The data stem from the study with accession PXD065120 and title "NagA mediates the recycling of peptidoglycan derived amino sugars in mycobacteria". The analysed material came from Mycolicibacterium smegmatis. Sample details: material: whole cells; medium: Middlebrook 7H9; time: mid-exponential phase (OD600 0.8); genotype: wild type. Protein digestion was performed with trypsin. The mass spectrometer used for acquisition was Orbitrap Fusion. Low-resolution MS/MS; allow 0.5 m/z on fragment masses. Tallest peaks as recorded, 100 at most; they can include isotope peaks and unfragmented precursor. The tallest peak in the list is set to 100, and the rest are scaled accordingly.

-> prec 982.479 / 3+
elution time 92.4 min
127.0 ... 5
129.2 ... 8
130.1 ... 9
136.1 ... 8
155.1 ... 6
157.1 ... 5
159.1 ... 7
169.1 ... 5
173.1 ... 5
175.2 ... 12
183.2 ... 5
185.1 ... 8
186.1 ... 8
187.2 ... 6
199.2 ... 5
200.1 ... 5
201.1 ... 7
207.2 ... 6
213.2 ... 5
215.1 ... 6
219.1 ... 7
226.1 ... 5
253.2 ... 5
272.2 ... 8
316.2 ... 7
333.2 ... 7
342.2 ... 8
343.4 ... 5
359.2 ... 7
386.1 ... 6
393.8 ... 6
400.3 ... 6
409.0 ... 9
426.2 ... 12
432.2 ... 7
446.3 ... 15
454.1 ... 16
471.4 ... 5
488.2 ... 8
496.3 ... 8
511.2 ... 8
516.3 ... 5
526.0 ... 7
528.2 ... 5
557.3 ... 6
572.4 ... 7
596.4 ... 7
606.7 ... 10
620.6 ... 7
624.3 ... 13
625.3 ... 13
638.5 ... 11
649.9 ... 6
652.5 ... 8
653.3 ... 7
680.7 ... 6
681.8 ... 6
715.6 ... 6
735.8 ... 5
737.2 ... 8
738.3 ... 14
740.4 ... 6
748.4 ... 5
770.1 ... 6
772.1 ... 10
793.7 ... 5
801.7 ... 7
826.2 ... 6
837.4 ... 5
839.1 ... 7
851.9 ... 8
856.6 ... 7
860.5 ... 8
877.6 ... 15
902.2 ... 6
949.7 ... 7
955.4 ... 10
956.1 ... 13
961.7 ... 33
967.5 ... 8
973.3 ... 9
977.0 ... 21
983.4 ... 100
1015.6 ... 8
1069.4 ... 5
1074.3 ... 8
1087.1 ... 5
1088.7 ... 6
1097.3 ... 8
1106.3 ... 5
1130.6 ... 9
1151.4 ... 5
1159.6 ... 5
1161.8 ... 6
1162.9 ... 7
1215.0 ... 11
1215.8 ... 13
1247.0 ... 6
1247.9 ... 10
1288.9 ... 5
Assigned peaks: 175.2 [y1]; 333.2 [y3]; 446.3 [y4]; 860.5 [y7]; 1088.7 [y9]; 1159.6 [y10]; 967.5 [y18^2]; 1161.8 [y21^2]; 877.6 [y24^3]; 454.1 [b5]; 511.2 [b6]; 624.3 [b7]; 316.2 [y3-17]; 426.2 [a5]; 737.2 [y20^3 or b8]; 159.1 [imm W]
Top hit: GGSDHGLIM(+15.99)QGPHGPISEADILWDLASR - secure
Modified residues: oxidation on M9
Molecular formula: C127H197N37O42S
Neutral mass: 2944.415 Da
Order not fixed by the main ion series: G1-D4, I8-Q10, G11-E18, D20-I21, L22-D24, A26-S27